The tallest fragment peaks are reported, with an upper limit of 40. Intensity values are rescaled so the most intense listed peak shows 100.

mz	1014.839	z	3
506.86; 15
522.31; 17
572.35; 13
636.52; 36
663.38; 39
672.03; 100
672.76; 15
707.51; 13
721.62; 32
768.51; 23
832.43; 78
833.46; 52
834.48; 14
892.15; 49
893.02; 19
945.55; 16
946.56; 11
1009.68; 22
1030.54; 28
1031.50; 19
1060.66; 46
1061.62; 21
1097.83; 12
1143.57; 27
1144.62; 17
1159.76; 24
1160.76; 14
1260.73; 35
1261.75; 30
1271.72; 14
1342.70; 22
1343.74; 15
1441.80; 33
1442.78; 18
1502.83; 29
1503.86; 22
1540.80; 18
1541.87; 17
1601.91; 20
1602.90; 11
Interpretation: AERDNEESVIQAVVGNATVDIPNVM[+15.9949]VEK
Match probability: 0.90
Other possibilities: nothing close
Modified residues: oxidation on M25 | Theoretical neutral mass: 3041.4975 Da | Intensity explained: 82% | Bond coverage: 12 of 27 | Protein: Trigger factor (tig, B8I8F4) | Measured neutral mass: 3041.495 Da | Order not shown by the fragments: A1-V9, G15-A17, P22-V24, M25-K28
Peak assignments: y4 = 522.31; y7 = 832.43; y8 = 945.55; y9 = 1060.66; y10 = 1159.76; y11 = 1260.73; y14 = 1502.83; y15 = 1601.91; b9 = 1030.54; b10 = 1143.57; b10^2 = 572.35; b11 = 1271.72; b11^2 = 636.52; b12 = 1342.70; b12^2 = 672.03; b13 = 1441.80; b13^2 = 721.62; b14 = 1540.80; b17^2 = 892.15; y7 M+1 = 833.46; y8 M+1 = 946.56; b9 M+1 = 1031.50; y9 M+1 = 1061.62; b10 M+1 = 1144.62; y10 M+1 = 1160.76; y11 M+1 = 1261.75; b13 M+1 = 1442.78; y14 M+1 = 1503.86; b14 M+1 = 1541.87; y15 M+1 = 1602.90

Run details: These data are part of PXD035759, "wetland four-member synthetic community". Experimental condition: organism: Ruminiclostridium cellulolyticum + Desulfovibrio vulgaris + Methanospirillum hungatei + Methanosaeta concilii; strain: H10 + Hildenborough + JF-1 + GP6; material: cells (quad-culture cell pellet); medium: modified VM medium with 10 g/L cellulose. The digestion used trypsin. Mass spectrometer LTQ Orbitrap Elite, fragmentation HCD. Fragment tolerance: 0.5 m/z.